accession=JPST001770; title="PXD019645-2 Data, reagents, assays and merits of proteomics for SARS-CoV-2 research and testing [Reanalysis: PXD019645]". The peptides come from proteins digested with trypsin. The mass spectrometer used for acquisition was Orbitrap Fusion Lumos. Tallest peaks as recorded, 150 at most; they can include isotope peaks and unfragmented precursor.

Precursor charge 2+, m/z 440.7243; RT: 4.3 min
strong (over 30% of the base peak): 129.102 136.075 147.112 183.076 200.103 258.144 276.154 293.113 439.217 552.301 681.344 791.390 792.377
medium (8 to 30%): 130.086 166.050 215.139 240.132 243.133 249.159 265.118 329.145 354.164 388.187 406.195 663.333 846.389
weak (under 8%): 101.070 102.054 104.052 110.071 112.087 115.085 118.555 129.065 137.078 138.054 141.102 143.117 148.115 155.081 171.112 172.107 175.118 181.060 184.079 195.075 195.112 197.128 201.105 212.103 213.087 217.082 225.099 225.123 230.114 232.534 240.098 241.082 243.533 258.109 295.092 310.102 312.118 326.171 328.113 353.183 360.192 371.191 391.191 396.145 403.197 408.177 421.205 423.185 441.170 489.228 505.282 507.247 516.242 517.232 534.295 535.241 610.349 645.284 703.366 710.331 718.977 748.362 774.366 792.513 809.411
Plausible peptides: {"AQEIYEK": "good, 95%"}
Calculated mass: 879.4338 Da | Precursor error: +0.3 ppm | Matched intensity: 70% | Bonds covered: 4 of 6 | Order taken from the database: A1-Q2, I4-Y5
Matched peaks:
681.344: y5
136.075: imm. Y
183.076: b2-NH3
276.154: y2
792.377: y6-NH3
147.112: y1
200.103: b2
258.144: y2-H2O
552.301: y4
129.102: y1-H2O
293.113: int YE
791.390: y6-H2O
663.333: y5-H2O
130.086: y1-NH3
243.133: int EI
215.139: int EI-CO
265.118: int YE-CO
406.195: int EIY
329.145: b3
388.187: int EIY-H2O
102.054: imm. E
258.109: int QE
312.118: b3-NH3
225.123: int EI-H2O
240.098: int QE-H2O
353.183: int QEI-H2O
172.107: a2
184.079: b2-NH3 iso1
137.078: imm. Y iso1
101.070: imm. Q
421.205: y3-H2O
371.191: int QEI
148.115: y1 iso1
534.295: y4-H2O
535.241: int EIYE
201.105: b2 iso1
230.114: int QE-CO